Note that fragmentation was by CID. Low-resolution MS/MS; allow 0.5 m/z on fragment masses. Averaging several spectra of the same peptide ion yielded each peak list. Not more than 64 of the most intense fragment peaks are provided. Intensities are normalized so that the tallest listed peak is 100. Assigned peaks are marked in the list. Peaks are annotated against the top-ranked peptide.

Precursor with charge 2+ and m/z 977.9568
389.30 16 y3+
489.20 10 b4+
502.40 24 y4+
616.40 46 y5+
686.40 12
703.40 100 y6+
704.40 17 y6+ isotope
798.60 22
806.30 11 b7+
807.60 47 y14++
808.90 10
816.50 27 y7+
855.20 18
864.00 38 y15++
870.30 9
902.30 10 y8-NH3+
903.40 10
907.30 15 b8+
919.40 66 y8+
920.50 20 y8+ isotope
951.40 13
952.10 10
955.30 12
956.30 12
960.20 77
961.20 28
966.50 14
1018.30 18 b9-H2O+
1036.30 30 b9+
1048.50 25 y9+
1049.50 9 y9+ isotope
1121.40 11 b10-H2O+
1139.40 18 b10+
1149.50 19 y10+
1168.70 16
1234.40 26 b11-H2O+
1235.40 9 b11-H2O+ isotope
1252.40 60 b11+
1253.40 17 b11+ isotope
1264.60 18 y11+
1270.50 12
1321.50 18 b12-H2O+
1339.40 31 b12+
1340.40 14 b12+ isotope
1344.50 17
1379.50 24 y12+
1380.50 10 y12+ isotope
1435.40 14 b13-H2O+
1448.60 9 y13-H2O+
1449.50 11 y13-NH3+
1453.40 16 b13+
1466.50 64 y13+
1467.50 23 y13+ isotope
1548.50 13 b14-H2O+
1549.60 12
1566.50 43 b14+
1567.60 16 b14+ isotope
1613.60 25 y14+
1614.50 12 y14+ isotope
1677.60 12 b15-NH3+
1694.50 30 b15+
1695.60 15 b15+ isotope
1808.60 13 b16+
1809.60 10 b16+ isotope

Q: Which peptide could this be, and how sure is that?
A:
* DLLFSDDTECLSNLQNK (confidence 0.99)

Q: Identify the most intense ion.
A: The ion y6+ gives the peak at m/z 703.40; it corresponds to the last 6 residues (SNLQNK), charge 1+.

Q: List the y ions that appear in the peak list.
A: y3, y4, y5, y6, y7, y8, y9, y10, y11, y12, y13, y14 and y15.

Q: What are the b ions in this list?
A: b4, b7, b8, b9, b10, b11, b12, b13, b14, b15 and b16.

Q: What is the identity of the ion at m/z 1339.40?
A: Peak at m/z 1339.40, assigned b12+: the first 12 residues (DLLFSDDTECLS), charge 1+.